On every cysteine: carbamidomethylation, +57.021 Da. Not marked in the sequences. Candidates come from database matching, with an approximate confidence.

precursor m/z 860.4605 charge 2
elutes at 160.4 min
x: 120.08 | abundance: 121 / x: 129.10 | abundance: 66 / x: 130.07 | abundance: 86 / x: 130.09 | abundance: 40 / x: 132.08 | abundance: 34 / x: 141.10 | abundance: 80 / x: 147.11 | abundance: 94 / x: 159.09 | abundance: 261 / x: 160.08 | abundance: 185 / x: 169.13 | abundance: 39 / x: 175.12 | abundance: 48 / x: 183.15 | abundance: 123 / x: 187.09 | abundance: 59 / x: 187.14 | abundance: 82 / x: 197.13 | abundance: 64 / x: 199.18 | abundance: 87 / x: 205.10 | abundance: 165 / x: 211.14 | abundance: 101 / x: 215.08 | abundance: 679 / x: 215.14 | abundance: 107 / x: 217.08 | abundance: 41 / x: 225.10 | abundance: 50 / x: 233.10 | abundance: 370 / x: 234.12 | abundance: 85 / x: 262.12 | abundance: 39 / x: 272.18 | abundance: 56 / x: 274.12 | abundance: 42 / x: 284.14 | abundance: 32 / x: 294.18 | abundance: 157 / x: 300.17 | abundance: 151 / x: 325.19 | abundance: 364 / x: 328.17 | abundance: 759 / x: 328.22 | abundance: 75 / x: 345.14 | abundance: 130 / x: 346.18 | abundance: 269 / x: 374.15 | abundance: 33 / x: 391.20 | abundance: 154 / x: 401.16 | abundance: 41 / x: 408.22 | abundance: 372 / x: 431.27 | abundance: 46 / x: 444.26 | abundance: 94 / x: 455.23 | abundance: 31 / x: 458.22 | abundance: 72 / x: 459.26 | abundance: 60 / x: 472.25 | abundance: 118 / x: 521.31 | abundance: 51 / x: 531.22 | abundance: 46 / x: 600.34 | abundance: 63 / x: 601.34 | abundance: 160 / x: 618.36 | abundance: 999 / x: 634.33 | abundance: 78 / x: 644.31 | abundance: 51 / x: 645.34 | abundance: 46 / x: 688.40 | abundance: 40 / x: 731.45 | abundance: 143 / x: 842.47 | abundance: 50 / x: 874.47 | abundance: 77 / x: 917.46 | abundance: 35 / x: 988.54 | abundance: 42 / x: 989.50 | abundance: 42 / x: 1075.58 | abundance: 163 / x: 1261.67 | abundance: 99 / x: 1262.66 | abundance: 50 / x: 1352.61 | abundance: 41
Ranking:
1. MTILWSEQLPINFK, 0.99
Formula: C81H126N18O21S | Calculated mass: 1718.9066 Da | Backbone bonds with an ion: 11 of 13 | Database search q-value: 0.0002 | Source protein: Formate acetyltransferase (pflB, B4EV98) | Neutral mass: 1718.906 Da | Peptide ends: one end was not made by the enzyme | Order not fixed by the main ion series: M1-T2, E7-Q8
Fragment assignments:
147.11  y1
294.18  y2
408.22  y3
521.31  y4
618.36  y5
731.45  y6
988.54  y8
1075.58  y9
233.10  b2
346.18  b3
459.26  b4
645.34  b5
129.10  y1-H2O
130.09  y1-NH3
391.20  y3-NH3
601.34  y5-NH3
842.47  y7-NH3
215.08  b2-H2O
328.17  b3-H2O
205.10  a2
431.27  a4
183.15  LP-CO internal
187.14  TI-CO internal
197.13  TI-H2O internal
211.14  LP internal
215.14  TI internal
217.08  SE internal
234.12  NF-CO internal
262.12  NF internal
272.18  LW-CO internal
274.12  WS internal
300.17  LW internal
325.19  PIN internal
328.22  TIL internal
345.14  SEQ internal
458.22  SEQL internal
472.25  PINF internal
531.22  WSEQ internal
120.08  immonium F
159.09  immonium W

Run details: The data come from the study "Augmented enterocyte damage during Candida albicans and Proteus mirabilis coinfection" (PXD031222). Species listed for the study: Candida albicans and Proteus mirabilis HI4320. Recorded for this sample: strain: HI4320; medium: KBM cell culture medium; treatment: none (unconditioned medium); time: 5 h. The protein sample was treated with trypsin for digestion. Source instrument: Q Exactive HF.